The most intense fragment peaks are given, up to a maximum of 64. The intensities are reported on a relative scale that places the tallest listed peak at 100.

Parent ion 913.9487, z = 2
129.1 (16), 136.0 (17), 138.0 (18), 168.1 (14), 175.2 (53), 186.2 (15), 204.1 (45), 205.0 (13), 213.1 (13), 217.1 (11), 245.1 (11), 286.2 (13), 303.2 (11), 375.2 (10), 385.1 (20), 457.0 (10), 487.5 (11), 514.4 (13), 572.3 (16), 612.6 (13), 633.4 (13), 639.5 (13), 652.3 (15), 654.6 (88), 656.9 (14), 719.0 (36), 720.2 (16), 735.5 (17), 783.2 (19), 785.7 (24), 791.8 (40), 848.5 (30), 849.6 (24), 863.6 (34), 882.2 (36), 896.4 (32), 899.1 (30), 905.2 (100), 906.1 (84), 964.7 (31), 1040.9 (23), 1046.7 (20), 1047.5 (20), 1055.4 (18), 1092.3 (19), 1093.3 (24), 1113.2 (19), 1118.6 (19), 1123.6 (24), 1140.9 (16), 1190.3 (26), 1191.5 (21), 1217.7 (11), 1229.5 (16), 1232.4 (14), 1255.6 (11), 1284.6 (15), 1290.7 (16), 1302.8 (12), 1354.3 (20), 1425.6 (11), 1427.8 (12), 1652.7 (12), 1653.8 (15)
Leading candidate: SSSEESRSEIYGLVQR [firm]
PTMs: none
Molecular formula: C75H123N23O30
Error: +1.2 ppm
Share of listed intensity explained: 33%
Stretches of unproven order: S1-E4, S6-E9, Q15-R16
Peak assignments: [(905.2, "precursor-H2O 2+"), (654.6, "y11 2+"), (175.2, "y1 or b2"), (719.0, "y12 2+"), (848.5, "y7"), (1046.7, "y9-H2O"), (136.0, "imm(Y)"), (735.5, "y6"), (1290.7, "y11-NH3"), (572.3, "y5"), (1284.6, "a12"), (656.9, "b12 2+"), (286.2, "y2-NH3"), (1652.7, "b15 or y14"), (303.2, "y2"), (1255.6, "b11"), (1425.6, "b13")]

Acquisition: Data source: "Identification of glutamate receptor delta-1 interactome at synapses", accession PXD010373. Sample: Mus musculus. The study maps proteins that bind the glutamate receptor delta-1 (GluD1) at developing synapses, to explain how it organises inhibitory synapses. GluD1 was immunoprecipitated from synaptic membrane fractions of postnatal day 15 mouse brains in three independent replicates, each compared with a control pull-down using total rabbit IgG. Experimental condition: strain: Swiss; material: brain synaptic membrane fraction; time: postnatal day 15; extract: immunoprecipitation, on-bead tryptic digest. Proteolysis was carried out with trypsin. Spectra from Orbitrap Fusion Lumos, fragmentation method HCD. The fragment scans are low resolution (about ±0.5 m/z).